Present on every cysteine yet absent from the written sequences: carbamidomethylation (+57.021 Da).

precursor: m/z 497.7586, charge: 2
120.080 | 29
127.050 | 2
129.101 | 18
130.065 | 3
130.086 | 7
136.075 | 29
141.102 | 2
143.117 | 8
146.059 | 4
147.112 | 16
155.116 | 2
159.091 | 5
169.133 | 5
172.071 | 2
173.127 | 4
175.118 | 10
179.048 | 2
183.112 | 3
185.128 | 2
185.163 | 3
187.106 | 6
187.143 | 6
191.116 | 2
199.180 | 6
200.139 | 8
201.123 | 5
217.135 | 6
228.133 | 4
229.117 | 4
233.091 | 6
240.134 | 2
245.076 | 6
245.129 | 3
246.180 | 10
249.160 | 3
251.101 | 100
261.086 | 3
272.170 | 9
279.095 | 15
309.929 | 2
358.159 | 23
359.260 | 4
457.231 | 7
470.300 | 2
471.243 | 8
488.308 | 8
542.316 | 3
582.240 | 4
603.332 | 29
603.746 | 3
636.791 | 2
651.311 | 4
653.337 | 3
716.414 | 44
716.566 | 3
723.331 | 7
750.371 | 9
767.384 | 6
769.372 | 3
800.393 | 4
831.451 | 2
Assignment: DYIDELVK
P(correct): 0.99
Mods: none
Theoretical neutral mass: 993.5019 Da
Precursor error: +0.8 ppm
Share of listed intensity explained: 61%
Bonds covered: 6 of 7
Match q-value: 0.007
Protein: Intracellular phospholipase A2 (ipla-2, Q20500)
Location: 1046-1053
Protein's organism: Caenorhabditis elegans
Peak annotations:
  147.112 y1
  246.180 y2
  359.260 y3
  488.308 y4
  603.332 y5
  716.414 y6
  279.095 b2
  129.101 y1-H2O
  130.086 y1-NH3
  261.086 b2-H2O
  251.101 a2
  201.123 internal-ID-CO
  229.117 internal-ID
  245.076 internal-DE
  358.159 internal-IDE
  471.243 internal-IDEL
  136.075 immonium Y

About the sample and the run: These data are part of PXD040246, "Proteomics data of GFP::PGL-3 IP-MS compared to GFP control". The sample was sourced from Caenorhabditis elegans. Experimental condition: material: embryos; treatment: heat stress (26 °C); extract: GFP-Trap immunoprecipitation. Proteins were proteolysed with trypsin. Data were collected with HCD fragmentation on Orbitrap Exploris 480.